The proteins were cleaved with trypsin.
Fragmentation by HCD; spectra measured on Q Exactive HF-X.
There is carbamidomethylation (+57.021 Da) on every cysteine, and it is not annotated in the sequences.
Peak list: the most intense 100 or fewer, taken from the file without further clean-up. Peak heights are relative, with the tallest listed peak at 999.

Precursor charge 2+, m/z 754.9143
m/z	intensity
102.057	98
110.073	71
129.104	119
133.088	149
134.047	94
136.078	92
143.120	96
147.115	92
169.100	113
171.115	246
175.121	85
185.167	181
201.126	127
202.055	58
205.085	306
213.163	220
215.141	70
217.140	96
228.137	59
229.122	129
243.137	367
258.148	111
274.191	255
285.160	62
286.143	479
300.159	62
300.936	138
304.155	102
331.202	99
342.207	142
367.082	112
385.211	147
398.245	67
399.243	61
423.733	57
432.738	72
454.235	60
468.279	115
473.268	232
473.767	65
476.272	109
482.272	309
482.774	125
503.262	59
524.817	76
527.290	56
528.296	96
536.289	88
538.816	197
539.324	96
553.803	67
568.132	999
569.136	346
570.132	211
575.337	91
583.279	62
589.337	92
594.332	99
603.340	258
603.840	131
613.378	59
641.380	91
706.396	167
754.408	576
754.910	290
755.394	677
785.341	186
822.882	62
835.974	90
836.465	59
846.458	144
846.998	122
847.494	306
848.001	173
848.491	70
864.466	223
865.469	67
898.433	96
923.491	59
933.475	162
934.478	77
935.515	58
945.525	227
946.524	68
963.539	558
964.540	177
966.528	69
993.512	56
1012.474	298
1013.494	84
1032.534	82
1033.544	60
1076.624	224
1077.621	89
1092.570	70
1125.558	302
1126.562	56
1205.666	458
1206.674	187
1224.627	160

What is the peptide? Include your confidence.
VLGHEGIGTVIEVAD
How sure: secure, 99%

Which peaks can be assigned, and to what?
102.06 Imm-E, 110.07 Imm-H, 134.05 y(1), 185.17 a(2), 205.09 y(2), 213.16 b(2), 228.14 GIG internal, 258.15 GTV internal, 286.14 y(3)-H2O, 300.16 EGI internal, 304.16 y(3), 342.21 VIE internal, 423.73 b(9)-H2O^2, 432.74 b(9)^2, 473.27 b(10)-H2O^2, 473.77 b(10)-H2O^2+i, 482.27 b(10)^2, 482.77 b(10)^2+i, 536.29 b(5), 538.82 b(11)^2, 594.33 b(12)-H2O^2, 603.34 b(12)^2, 603.84 b(12)^2+i, 706.40 b(7), 754.91 precursor^2, 846.46 b(9)-H2O, 864.47 b(9), 865.47 b(9)+i, 945.53 b(10)-H2O, 946.52 b(10)-H2O+i, 963.54 b(10), 964.54 b(10)+i, 1076.62 b(11), 1077.62 b(11)+i, 1205.67 b(12), 1206.67 b(12)+i